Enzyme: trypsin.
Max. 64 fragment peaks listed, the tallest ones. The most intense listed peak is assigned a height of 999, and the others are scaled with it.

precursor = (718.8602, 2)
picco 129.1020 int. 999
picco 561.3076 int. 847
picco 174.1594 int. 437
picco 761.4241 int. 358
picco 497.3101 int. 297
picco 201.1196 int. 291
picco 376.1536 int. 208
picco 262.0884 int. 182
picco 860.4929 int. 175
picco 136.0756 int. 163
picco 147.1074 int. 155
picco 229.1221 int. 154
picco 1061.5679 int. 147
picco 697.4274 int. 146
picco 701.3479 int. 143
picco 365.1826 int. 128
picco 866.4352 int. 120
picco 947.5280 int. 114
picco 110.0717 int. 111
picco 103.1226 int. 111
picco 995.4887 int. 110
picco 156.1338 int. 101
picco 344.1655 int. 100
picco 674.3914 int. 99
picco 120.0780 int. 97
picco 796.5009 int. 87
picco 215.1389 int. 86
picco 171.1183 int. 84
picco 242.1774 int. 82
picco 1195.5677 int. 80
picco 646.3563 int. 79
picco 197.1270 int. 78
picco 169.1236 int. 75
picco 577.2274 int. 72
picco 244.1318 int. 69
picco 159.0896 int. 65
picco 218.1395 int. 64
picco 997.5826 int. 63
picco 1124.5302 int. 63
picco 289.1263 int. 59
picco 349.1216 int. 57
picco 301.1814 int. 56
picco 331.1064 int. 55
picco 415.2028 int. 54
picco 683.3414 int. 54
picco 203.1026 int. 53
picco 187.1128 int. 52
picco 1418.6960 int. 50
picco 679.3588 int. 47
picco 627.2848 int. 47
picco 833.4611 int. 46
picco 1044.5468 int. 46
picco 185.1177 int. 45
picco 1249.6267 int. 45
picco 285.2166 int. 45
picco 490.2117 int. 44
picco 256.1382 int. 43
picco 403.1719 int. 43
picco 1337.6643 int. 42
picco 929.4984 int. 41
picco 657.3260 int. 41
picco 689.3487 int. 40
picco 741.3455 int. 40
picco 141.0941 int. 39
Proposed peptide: DIM(ox)NSVSIPVM(ox)AK
Confidence: confident
Alternatives: none close
Modified residues: oxidation on M3 and oxidation on M11
Calculated monoisotopic mass: 1435.7051 Da
Share of listed intensity explained: 49%
Order not shown by the fragments: D1-I2, P9-V10, M11-K13
Peak assignments:
picco 129.1020 int. 999 <y1-H2O+>
picco 561.3076 int. 847 <y5+>
picco 174.1594 int. 437 <none>
picco 761.4241 int. 358 <y7+>
picco 497.3101 int. 297 <y5-CH4SO+>
picco 201.1196 int. 291 <none>
picco 376.1536 int. 208 <b3+>
picco 262.0884 int. 182 <none>
picco 860.4929 int. 175 <y8+>
picco 136.0756 int. 163 <none>
picco 147.1074 int. 155 <none>
picco 229.1221 int. 154 <b2+>
picco 1061.5679 int. 147 <y10+>
picco 697.4274 int. 146 <y7-CH4SO+>
picco 701.3479 int. 143 <none>
picco 365.1826 int. 128 <y3+>
picco 866.4352 int. 120 <none>
picco 947.5280 int. 114 <y9+>
picco 110.0717 int. 111 <none>
picco 103.1226 int. 111 <none>
picco 995.4887 int. 110 <none>
picco 156.1338 int. 101 <none>
picco 344.1655 int. 100 <PVM(ox) internal>
picco 674.3914 int. 99 <y6+>
picco 120.0780 int. 97 <none>
picco 796.5009 int. 87 <none>
picco 215.1389 int. 86 <none>
picco 171.1183 int. 84 <none>
picco 242.1774 int. 82 <none>
picco 1195.5677 int. 80 <none>
picco 646.3563 int. 79 <none>
picco 197.1270 int. 78 <none>
picco 169.1236 int. 75 <none>
picco 577.2274 int. 72 <b5+>
picco 244.1318 int. 69 <none>
picco 159.0896 int. 65 <none>
picco 218.1395 int. 64 <none>
picco 997.5826 int. 63 <none>
picco 1124.5302 int. 63 <none>
picco 289.1263 int. 59 <none>
picco 349.1216 int. 57 <none>
picco 301.1814 int. 56 <none>
picco 331.1064 int. 55 <none>
picco 415.2028 int. 54 <PVM(ox)A internal>
picco 683.3414 int. 54 <none>
picco 203.1026 int. 53 <none>
picco 187.1128 int. 52 <none>
picco 1418.6960 int. 50 <none>
picco 679.3588 int. 47 <none>
picco 627.2848 int. 47 <none>
picco 833.4611 int. 46 <none>
picco 1044.5468 int. 46 <y10-NH3+>
picco 185.1177 int. 45 <none>
picco 1249.6267 int. 45 <none>
picco 285.2166 int. 45 <none>
picco 490.2117 int. 44 <none>
picco 256.1382 int. 43 <none>
picco 403.1719 int. 43 <none>
picco 1337.6643 int. 42 <none>
picco 929.4984 int. 41 <none>
picco 657.3260 int. 41 <none>
picco 689.3487 int. 40 <none>
picco 741.3455 int. 40 <none>
picco 141.0941 int. 39 <none>